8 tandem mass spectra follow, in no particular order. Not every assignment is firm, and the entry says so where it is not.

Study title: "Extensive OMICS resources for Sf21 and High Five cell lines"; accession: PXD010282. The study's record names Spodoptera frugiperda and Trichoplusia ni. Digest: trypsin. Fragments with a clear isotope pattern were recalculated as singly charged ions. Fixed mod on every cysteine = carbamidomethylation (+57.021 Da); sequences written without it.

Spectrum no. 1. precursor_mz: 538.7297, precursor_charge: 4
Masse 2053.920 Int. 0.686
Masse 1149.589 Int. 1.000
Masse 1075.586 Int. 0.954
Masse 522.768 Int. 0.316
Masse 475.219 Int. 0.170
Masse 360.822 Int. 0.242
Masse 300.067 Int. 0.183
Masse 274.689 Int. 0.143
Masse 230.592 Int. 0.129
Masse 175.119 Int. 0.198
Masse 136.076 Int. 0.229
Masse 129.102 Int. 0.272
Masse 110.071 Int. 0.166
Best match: KDNADAKDSEEADQESDER
Reliability: low
Explained peaks:
  175.119 y1

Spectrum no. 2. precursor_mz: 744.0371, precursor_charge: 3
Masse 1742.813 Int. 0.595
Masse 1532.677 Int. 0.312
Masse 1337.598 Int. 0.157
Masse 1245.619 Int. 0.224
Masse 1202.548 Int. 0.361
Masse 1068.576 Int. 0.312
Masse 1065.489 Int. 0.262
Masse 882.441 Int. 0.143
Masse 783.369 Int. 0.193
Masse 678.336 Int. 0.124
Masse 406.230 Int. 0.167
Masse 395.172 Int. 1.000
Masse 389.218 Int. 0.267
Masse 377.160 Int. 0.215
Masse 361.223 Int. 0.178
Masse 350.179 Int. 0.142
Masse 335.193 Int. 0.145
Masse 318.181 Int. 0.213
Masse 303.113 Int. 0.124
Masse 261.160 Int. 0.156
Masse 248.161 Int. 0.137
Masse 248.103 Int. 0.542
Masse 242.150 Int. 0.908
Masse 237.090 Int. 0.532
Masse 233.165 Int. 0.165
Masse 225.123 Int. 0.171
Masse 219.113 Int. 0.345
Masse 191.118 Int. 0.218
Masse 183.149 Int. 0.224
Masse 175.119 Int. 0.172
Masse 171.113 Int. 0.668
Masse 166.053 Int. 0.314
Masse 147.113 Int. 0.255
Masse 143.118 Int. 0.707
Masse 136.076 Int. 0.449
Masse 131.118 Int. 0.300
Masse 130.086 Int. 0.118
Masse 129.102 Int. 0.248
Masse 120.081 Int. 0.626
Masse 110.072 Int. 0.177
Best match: no peptide assigned

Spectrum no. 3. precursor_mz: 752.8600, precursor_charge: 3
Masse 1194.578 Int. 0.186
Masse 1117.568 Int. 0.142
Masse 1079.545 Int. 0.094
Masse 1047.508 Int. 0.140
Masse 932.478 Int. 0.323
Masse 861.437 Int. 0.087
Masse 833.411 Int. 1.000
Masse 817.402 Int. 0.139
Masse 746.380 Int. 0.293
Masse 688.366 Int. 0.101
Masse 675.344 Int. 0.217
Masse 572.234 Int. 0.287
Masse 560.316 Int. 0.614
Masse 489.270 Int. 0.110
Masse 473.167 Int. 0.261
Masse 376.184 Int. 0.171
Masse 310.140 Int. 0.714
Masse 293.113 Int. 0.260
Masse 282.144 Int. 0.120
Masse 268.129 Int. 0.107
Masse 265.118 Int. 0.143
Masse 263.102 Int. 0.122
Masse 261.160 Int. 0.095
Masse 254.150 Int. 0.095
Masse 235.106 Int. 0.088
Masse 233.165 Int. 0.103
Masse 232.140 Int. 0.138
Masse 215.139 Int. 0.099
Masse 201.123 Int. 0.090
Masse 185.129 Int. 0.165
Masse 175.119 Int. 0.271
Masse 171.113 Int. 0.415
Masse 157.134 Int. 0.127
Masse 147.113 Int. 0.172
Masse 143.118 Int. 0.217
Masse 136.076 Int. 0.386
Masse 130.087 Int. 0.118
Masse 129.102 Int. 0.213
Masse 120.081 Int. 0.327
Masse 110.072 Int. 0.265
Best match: no reliable match

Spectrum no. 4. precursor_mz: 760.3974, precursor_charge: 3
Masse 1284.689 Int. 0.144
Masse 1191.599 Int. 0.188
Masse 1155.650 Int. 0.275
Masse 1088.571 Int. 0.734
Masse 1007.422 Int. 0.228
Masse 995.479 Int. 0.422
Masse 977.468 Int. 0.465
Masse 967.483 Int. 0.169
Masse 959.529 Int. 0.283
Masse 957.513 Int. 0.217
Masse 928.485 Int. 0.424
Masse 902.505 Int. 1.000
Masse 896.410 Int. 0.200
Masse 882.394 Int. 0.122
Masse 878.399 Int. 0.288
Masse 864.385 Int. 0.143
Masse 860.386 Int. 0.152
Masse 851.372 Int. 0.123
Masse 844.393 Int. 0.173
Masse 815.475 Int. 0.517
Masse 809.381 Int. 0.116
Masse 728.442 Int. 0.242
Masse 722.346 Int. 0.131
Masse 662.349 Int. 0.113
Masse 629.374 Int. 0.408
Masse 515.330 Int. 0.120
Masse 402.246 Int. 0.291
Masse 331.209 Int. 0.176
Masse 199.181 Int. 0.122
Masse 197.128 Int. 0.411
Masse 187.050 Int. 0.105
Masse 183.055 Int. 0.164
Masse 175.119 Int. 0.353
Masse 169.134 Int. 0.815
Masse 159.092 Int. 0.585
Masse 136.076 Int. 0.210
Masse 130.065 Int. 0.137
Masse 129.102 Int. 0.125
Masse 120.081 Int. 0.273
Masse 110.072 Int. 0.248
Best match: unassigned

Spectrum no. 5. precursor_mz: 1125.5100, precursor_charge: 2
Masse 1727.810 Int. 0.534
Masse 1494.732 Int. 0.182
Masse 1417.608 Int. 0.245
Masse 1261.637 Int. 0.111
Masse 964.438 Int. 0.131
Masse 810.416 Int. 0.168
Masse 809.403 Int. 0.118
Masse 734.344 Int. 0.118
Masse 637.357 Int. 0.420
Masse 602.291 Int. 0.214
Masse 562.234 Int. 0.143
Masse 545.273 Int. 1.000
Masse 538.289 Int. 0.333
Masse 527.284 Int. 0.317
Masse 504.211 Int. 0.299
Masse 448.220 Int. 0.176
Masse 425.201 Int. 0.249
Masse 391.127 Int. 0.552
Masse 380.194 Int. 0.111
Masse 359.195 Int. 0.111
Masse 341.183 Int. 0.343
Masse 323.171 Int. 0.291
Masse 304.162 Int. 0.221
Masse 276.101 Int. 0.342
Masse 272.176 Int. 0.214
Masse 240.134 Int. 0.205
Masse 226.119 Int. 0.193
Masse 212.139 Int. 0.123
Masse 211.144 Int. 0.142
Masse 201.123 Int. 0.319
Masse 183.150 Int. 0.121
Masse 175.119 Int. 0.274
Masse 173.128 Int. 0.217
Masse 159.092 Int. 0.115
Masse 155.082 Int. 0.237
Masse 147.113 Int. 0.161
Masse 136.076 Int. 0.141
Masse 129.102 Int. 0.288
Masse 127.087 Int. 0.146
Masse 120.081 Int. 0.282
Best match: no peptide assigned

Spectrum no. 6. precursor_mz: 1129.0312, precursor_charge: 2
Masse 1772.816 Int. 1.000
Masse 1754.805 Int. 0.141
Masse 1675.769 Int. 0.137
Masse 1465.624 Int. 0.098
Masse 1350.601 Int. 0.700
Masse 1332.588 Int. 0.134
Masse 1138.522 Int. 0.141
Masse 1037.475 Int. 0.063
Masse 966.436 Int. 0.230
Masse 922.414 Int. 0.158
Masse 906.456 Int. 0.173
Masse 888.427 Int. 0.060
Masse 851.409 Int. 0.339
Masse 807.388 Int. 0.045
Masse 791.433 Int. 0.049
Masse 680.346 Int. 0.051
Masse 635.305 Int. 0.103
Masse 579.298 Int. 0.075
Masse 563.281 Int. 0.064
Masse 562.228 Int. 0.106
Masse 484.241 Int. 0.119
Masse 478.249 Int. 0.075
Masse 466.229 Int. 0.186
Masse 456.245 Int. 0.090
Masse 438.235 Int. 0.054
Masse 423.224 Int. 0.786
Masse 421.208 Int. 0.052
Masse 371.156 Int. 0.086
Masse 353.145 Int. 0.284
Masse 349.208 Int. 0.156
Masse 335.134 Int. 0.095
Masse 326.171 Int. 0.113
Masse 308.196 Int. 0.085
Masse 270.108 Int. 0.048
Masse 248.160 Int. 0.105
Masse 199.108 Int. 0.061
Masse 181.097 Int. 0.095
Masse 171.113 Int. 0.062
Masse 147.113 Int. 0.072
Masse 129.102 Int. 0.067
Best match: unassigned

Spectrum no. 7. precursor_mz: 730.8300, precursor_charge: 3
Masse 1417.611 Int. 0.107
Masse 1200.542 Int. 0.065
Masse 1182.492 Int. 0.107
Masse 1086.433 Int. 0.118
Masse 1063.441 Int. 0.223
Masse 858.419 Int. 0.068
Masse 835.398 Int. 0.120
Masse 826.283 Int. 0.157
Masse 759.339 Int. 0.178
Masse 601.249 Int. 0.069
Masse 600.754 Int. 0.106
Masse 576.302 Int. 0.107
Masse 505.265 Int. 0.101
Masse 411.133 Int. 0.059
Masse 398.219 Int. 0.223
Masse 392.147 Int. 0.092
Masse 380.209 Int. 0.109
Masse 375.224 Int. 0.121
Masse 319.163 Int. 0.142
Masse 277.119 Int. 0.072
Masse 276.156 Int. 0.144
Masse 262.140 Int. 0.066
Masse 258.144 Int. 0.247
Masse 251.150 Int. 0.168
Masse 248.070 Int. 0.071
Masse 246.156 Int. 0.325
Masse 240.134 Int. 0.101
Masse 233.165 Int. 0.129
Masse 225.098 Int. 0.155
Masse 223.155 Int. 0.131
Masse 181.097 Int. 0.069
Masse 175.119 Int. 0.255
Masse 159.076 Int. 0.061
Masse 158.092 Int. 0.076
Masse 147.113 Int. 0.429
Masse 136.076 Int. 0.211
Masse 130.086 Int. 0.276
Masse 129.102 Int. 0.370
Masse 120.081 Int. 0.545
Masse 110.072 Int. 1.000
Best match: unassigned

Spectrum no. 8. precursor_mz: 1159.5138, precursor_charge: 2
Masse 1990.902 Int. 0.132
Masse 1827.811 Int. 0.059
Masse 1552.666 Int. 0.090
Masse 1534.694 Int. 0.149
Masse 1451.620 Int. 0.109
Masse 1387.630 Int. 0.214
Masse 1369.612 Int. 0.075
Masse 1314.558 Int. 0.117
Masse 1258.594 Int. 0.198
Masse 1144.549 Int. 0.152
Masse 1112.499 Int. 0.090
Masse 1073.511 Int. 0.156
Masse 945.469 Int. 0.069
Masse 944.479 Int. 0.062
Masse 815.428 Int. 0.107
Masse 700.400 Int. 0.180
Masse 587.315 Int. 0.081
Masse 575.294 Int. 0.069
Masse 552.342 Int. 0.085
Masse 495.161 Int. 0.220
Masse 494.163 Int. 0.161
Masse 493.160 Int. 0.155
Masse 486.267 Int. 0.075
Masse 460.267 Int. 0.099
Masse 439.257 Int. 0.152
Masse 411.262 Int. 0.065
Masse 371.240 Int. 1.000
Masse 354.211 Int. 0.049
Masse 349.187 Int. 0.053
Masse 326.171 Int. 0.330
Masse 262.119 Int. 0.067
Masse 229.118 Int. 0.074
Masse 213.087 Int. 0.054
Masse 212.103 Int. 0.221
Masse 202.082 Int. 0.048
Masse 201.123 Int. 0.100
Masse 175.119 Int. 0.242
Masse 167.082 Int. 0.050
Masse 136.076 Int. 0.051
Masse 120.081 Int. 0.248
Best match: no confident match